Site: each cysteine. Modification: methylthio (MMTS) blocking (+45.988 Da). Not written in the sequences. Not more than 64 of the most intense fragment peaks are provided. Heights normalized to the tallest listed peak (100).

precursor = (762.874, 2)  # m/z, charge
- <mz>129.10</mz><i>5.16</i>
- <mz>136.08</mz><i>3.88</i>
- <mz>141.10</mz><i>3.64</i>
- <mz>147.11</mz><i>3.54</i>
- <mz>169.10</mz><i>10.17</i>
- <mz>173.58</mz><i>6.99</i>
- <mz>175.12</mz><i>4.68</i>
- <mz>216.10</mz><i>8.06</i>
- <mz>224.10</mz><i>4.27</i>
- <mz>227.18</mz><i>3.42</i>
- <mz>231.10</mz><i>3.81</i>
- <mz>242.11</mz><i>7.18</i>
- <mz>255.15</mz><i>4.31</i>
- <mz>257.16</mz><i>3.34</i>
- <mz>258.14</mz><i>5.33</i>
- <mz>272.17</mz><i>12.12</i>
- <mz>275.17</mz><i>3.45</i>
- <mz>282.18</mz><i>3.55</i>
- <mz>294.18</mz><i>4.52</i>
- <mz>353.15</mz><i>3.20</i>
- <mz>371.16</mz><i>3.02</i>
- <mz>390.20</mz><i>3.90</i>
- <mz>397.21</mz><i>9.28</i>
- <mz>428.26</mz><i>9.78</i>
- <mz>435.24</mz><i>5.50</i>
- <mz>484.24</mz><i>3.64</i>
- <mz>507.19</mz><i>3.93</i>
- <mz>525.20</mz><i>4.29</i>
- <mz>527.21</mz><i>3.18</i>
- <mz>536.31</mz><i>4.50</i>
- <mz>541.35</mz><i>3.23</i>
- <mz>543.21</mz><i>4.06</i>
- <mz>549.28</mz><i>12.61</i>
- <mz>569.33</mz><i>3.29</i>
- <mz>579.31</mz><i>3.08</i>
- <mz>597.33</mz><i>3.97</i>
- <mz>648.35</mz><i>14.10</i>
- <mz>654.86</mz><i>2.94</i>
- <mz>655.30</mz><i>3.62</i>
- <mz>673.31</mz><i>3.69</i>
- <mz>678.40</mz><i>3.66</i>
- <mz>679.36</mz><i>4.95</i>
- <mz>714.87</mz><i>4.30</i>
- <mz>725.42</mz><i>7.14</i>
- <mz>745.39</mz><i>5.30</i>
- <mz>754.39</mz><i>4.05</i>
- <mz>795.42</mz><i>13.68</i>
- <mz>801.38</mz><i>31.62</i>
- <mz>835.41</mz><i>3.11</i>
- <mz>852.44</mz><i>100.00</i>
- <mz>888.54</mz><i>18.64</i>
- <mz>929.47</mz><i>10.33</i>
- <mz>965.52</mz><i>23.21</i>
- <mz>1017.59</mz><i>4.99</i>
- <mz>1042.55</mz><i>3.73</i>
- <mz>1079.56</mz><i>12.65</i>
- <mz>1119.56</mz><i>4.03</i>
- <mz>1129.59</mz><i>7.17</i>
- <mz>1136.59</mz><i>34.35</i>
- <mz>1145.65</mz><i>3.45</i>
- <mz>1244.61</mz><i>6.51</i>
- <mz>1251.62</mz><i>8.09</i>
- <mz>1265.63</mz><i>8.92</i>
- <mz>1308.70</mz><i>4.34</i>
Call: ASTEGNIGFVNYPR 0.99
Chemical formula: C67H101N19O22
Intensity explained: 52%
Bonds covered: 11 of 13
Protein match: Long-chain fatty acid transport protein 2 (Slc27a2, O35488)
Residues: 363-376
Organism: Mus musculus
Precursor neutral mass: 1523.733 Da
Fragment ions:
- <mz>129.10</mz><i>5.16</i> unassigned
- <mz>136.08</mz><i>3.88</i> immonium Y
- <mz>141.10</mz><i>3.64</i> unassigned
- <mz>147.11</mz><i>3.54</i> unassigned
- <mz>169.10</mz><i>10.17</i> unassigned
- <mz>173.58</mz><i>6.99</i> unassigned
- <mz>175.12</mz><i>4.68</i> y1
- <mz>216.10</mz><i>8.06</i> unassigned
- <mz>224.10</mz><i>4.27</i> unassigned
- <mz>227.18</mz><i>3.42</i> unassigned
- <mz>231.10</mz><i>3.81</i> internal-TE
- <mz>242.11</mz><i>7.18</i> b3-H2O
- <mz>255.15</mz><i>4.31</i> y2-NH3
- <mz>257.16</mz><i>3.34</i> unassigned
- <mz>258.14</mz><i>5.33</i> unassigned
- <mz>272.17</mz><i>12.12</i> y2
- <mz>275.17</mz><i>3.45</i> unassigned
- <mz>282.18</mz><i>3.55</i> unassigned
- <mz>294.18</mz><i>4.52</i> unassigned
- <mz>353.15</mz><i>3.20</i> unassigned
- <mz>371.16</mz><i>3.02</i> b4-H2O
- <mz>390.20</mz><i>3.90</i> unassigned
- <mz>397.21</mz><i>9.28</i> unassigned
- <mz>428.26</mz><i>9.78</i> unassigned
- <mz>435.24</mz><i>5.50</i> y3
- <mz>484.24</mz><i>3.64</i> unassigned
- <mz>507.19</mz><i>3.93</i> unassigned
- <mz>525.20</mz><i>4.29</i> unassigned
- <mz>527.21</mz><i>3.18</i> unassigned
- <mz>536.31</mz><i>4.50</i> unassigned
- <mz>541.35</mz><i>3.23</i> unassigned
- <mz>543.21</mz><i>4.06</i> b6-NH3
- <mz>549.28</mz><i>12.61</i> y4
- <mz>569.33</mz><i>3.29</i> unassigned
- <mz>579.31</mz><i>3.08</i> unassigned
- <mz>597.33</mz><i>3.97</i> unassigned
- <mz>648.35</mz><i>14.10</i> y5
- <mz>654.86</mz><i>2.94</i> unassigned
- <mz>655.30</mz><i>3.62</i> b7-H2O
- <mz>673.31</mz><i>3.69</i> b7
- <mz>678.40</mz><i>3.66</i> unassigned
- <mz>679.36</mz><i>4.95</i> unassigned
- <mz>714.87</mz><i>4.30</i> unassigned
- <mz>725.42</mz><i>7.14</i> unassigned
- <mz>745.39</mz><i>5.30</i> unassigned
- <mz>754.39</mz><i>4.05</i> unassigned
- <mz>795.42</mz><i>13.68</i> y6
- <mz>801.38</mz><i>31.62</i> unassigned
- <mz>835.41</mz><i>3.11</i> y7-NH3
- <mz>852.44</mz><i>100.00</i> y7
- <mz>888.54</mz><i>18.64</i> unassigned
- <mz>929.47</mz><i>10.33</i> unassigned
- <mz>965.52</mz><i>23.21</i> y8
- <mz>1017.59</mz><i>4.99</i> unassigned
- <mz>1042.55</mz><i>3.73</i> unassigned
- <mz>1079.56</mz><i>12.65</i> y9
- <mz>1119.56</mz><i>4.03</i> y10-NH3
- <mz>1129.59</mz><i>7.17</i> unassigned
- <mz>1136.59</mz><i>34.35</i> y10
- <mz>1145.65</mz><i>3.45</i> unassigned
- <mz>1244.61</mz><i>6.51</i> unassigned
- <mz>1251.62</mz><i>8.09</i> unassigned
- <mz>1265.63</mz><i>8.92</i> y11
- <mz>1308.70</mz><i>4.34</i> unassigned

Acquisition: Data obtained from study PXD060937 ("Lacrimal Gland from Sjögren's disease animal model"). The sample was obtained from Mus musculus. Sample conditions: material: lacrimal gland; strain: BALB/c; health: healthy control; time: 38 weeks of age; extract: urea lysate, S-Trap tryptic digest. Enzyme: trypsin. These are HCD spectra acquired on Orbitrap Fusion ETD.